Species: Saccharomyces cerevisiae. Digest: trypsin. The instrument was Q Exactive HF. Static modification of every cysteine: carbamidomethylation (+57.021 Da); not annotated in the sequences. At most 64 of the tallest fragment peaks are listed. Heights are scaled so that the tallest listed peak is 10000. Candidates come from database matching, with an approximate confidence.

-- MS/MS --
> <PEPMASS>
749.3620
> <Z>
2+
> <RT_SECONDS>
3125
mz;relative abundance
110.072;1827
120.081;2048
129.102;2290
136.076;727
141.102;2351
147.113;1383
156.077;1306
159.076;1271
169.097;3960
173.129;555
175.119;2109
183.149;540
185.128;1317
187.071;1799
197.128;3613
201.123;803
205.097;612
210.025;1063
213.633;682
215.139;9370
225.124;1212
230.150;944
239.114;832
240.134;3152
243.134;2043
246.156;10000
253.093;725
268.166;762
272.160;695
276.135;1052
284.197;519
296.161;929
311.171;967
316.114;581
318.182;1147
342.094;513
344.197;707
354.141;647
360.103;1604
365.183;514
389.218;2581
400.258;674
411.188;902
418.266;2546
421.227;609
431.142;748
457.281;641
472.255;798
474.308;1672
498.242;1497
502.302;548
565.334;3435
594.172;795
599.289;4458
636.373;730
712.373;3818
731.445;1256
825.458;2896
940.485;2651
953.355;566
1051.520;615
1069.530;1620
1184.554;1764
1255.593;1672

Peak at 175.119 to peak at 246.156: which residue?
gap=71.037; residue=alanine (A); residue mass=71.037

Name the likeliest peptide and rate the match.
ELADEDLLTHDAR 99%

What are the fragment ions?
110.072 -> imm H; 159.076 -> int AD-CO; 175.119 -> y1; 185.128 -> int LA; 187.071 -> int AD; 215.139 -> a2; 225.124 -> b2-H2O; 239.114 -> int TH; 243.134 -> b2; 246.156 -> y2; 253.093 -> int HD; 296.161 -> b3-H2O; 316.114 -> int ADE; 342.094 -> int DED-H2O; 354.141 -> int THD; 360.103 -> int DED; 411.188 -> b4-H2O; 431.142 -> int ADED; 498.242 -> y4; 599.289 -> y5; 712.373 -> y6; 825.458 -> y7; 940.485 -> y8; 1051.520 -> y9-H2O; 1069.530 -> y9; 1184.554 -> y10; 1255.593 -> y11

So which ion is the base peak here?
Peak at m/z 246.156, assigned y2: the last 2 residues (AR), charge 1+.

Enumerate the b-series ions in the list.
b2.